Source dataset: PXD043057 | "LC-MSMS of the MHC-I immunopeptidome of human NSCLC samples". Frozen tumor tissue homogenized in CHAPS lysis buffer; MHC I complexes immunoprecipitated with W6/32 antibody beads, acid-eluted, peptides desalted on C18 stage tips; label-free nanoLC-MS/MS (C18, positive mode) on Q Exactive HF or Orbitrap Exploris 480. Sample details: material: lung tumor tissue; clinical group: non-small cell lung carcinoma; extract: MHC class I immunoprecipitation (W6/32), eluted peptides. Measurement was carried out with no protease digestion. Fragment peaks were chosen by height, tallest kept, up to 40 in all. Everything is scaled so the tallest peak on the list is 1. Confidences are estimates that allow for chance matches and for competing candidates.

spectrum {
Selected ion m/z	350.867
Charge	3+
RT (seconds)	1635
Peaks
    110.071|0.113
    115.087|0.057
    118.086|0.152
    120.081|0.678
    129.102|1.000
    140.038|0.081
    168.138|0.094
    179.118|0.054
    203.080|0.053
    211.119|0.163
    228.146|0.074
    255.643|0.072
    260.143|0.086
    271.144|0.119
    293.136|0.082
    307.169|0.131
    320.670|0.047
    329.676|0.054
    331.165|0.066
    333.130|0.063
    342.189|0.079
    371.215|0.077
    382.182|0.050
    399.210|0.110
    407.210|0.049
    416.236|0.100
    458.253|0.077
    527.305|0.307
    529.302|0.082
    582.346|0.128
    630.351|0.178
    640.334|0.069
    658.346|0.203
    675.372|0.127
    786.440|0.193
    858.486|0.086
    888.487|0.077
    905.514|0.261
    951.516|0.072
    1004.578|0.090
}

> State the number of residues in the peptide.
It has 9 residues.

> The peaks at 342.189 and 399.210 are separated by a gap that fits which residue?
Gap of 57.021 observed, consistent with residue mass 57.021 for glycine (G).

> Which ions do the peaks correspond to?
118.086 y1 | 120.081 F immonium | 211.119 b2-NH3 | 228.146 b2 | 255.643 b5-NH3++ | 260.143 int. KM | 320.670 b6-H2O++ | 329.676 b6++ | 342.189 b3 | 371.215 a4 | 382.182 b4-NH3 | 399.210 b4 | 407.210 int. MKF | 458.253 b8-H2O++ | 527.305 b5 | 630.351 a6 | 640.334 b6-H2O | 658.346 b6 | 786.440 b7

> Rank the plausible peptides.
ARNGKMKFV
Reliability: 99%

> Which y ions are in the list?
y1.